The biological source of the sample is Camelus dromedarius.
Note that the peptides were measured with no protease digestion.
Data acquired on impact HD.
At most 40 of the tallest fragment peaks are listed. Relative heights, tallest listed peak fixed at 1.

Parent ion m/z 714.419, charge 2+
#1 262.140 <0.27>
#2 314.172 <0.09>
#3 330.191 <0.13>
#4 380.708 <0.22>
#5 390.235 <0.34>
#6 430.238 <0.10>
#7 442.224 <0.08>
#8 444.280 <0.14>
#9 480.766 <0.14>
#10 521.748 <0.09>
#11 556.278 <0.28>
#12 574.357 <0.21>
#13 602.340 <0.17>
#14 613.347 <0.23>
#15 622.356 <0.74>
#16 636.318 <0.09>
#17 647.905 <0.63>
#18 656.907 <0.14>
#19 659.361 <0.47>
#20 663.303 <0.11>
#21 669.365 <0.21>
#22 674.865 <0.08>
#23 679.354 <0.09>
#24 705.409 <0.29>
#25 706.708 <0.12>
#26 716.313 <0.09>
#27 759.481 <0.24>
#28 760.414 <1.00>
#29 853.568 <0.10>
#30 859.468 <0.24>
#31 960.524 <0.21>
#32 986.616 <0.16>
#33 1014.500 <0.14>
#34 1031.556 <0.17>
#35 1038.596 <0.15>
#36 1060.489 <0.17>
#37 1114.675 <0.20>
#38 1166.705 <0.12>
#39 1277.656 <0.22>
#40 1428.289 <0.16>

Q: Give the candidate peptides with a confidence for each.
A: AIEQNLGKALKKD - 99%

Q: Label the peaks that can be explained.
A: 262.14 = y2, 314.17 = b3, 390.24 = y3, 442.22 = b4, 556.28 = b5, 574.36 = y5, 613.35 = y11-H2O(2+), 622.36 = y11(2+), 647.91 = b12(2+), 669.37 = b6, 705.41 = parent-H2O(2+), 759.48 = y7, 986.62 = y9, 1038.60 = b10, 1114.68 = y10, 1166.71 = b11

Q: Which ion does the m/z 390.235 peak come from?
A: m/z 390.235 is y3: the last 3 residues (KKD), charge 1+.